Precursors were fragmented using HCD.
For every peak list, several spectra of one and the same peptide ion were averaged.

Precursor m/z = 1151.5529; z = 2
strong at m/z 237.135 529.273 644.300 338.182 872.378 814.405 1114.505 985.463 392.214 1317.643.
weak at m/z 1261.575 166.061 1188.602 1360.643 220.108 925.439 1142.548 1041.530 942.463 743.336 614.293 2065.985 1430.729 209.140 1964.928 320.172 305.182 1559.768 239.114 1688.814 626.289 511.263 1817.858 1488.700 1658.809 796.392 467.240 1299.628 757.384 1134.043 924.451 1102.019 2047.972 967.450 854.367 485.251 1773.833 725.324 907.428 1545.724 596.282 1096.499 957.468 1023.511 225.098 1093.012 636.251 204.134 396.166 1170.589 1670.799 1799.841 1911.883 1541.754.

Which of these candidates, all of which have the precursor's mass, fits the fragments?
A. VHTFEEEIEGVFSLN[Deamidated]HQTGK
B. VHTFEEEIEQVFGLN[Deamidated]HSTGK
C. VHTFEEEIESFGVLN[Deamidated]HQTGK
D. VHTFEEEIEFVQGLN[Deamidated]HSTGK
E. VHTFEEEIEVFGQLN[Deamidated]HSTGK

Choice D, VHTFEEEIEFVQGLN[Deamidated]HSTGK. The b and y ions that match come to 19 for A, 28 for B, 19 for C, 32 for D and 28 for E.

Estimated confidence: very high, 99%
Peak identities: 204.134 -> y2+, 305.182 -> y3+, 392.214 -> y4+, 529.273 -> y5+, 644.300 -> y6+, 757.384 -> y7+, 814.405 -> y8+, 942.463 -> y9+, 1041.530 -> y10+, 1188.602 -> y11+, 1317.643 -> y12+, 1430.729 -> y13+, 1559.768 -> y14+, 1688.814 -> y15+, 1817.858 -> y16+, 1964.928 -> y17+, 2065.985 -> y18+, 1102.019 -> y19++, 237.135 -> b2+, 338.182 -> b3+, 485.251 -> b4+, 614.293 -> b5+, 743.336 -> b6+, 872.378 -> b7+, 985.463 -> b8+, 1114.505 -> b9+, 1261.575 -> b10+, 1360.643 -> b11+, 1488.700 -> b12+, 1545.724 -> b13+, 1658.809 -> b14+, 1773.833 -> b15+, 511.263 -> y5-H2O+, 626.289 -> y6-H2O+, 796.392 -> y8-H2O+, 924.451 -> y9-H2O+, 925.439 -> y9-NH3+, 1170.589 -> y11-H2O+, 1299.628 -> y12-H2O+, 1541.754 -> y14-H2O+, 1670.799 -> y15-H2O+, 1799.841 -> y16-H2O+, 2047.972 -> y18-H2O+, 1093.012 -> y19-H2O++, 320.172 -> b3-H2O+, 467.240 -> b4-H2O+, 596.282 -> b5-H2O+, 725.324 -> b6-H2O+, 854.367 -> b7-H2O+, 967.450 -> b8-H2O+, 1096.499 -> b9-H2O+, 209.140 -> a2+, 957.468 -> a8+, 1142.548 -> precursor-H2O++, 225.098 -> int(HS), 239.114 -> int(HT)